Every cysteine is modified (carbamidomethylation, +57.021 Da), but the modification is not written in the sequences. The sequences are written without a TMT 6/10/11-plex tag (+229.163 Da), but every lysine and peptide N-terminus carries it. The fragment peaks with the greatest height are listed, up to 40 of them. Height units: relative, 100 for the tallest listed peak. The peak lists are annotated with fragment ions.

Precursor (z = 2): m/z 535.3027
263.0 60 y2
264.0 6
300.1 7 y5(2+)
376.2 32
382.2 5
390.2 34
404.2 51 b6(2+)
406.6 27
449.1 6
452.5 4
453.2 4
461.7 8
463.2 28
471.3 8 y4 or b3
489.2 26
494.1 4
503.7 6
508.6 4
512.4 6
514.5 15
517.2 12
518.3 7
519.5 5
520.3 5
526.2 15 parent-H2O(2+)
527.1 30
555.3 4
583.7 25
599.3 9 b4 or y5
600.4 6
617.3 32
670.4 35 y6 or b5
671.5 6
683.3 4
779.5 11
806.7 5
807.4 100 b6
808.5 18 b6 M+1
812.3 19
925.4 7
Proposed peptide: LGAQAHPF
Certainty: 90%
PTMs: only the fixed ones
Molecular formula: C47[13C]4H77N12[15N]O12
Calculated mass: 1068.5919 Da
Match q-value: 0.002
Observed mass: 1068.591 Da
Termini: one end was not made by the enzyme
Residues the ladder does not order: L1-A3, Q4-H6, P7-F8

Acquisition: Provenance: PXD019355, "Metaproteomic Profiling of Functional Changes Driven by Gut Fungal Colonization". Species sampled: Mus musculus. The sample: material: jejunal tissue. The digestion used trypsin. The fragmentation method was CID, and the measurements were made on Orbitrap Fusion Lumos. Fragments were measured at unit resolution, so match them within 0.5 m/z.